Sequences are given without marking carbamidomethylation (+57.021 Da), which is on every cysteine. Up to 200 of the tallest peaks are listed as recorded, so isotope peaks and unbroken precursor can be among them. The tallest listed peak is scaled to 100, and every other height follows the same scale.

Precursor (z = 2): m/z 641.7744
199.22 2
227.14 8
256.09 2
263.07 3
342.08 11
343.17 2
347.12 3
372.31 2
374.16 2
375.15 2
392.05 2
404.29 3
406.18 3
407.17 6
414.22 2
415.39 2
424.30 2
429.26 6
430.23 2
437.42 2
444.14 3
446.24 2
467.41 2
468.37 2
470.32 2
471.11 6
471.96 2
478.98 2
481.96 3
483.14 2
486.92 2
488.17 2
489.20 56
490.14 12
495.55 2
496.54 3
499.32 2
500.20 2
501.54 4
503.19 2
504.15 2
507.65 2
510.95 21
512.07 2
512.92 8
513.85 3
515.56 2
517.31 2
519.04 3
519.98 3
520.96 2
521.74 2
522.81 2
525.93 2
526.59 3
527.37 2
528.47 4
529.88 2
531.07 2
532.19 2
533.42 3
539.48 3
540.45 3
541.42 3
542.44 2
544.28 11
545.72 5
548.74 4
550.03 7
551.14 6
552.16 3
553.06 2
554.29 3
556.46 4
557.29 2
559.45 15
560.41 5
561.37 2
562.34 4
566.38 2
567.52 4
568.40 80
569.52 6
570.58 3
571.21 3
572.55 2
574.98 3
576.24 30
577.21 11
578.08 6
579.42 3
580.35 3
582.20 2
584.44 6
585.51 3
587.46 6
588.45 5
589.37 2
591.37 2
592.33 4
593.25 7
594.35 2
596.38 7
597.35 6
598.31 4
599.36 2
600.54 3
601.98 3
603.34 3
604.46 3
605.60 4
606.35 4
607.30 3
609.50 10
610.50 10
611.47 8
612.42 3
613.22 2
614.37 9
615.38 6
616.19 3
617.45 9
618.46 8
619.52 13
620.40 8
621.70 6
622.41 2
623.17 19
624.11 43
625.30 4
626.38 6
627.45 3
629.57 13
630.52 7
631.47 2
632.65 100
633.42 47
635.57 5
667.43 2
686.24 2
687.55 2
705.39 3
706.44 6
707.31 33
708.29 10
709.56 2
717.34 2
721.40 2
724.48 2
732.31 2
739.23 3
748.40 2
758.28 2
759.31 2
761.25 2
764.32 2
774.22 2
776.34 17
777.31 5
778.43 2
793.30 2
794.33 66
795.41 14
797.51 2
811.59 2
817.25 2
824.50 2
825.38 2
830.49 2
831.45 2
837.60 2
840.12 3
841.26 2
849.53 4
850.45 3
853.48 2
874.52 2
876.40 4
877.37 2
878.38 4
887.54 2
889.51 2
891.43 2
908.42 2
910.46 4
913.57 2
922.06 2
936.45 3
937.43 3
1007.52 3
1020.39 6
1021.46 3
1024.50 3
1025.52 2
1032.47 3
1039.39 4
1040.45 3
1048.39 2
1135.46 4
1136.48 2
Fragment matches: 263.07: y2+; 374.16: y3-H2O+; 407.17: b3+; 489.20: y4+; 490.14: y4+ 13C; 510.95: b8++; 544.28: b4+; 568.40: b9++; 576.24: y5+; 577.21: y5+ 13C; 632.65: precursor-H2O++; 707.31: b5+; 708.29: b5+ 13C; 776.34: b6-H2O+; 794.33: b6+; 795.41: b6+ 13C; 876.40: y7+; 877.37: y7+ 13C; 1020.39: b8+; 1021.46: b8+ 13C; 1032.47: y8+; 1135.46: b9+; 1136.48: b9+ 13C
Best hit: YSRHYSPEDE
Estimated confidence: 90%
Matched intensity: 41%
Bonds covered: 7 of 9
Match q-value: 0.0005
Peptide ends: one end was not made by the enzyme
Order taken from the database: Y1-S2, P7-E8

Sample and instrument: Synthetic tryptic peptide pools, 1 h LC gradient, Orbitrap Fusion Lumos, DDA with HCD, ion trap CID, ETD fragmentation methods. Sample conditions: run type: standard; material: synthetic tryptic peptide pool. The method of fragmentation was CID. Fragment tolerance: 0.5 m/z. Sample: chemically synthesised peptides.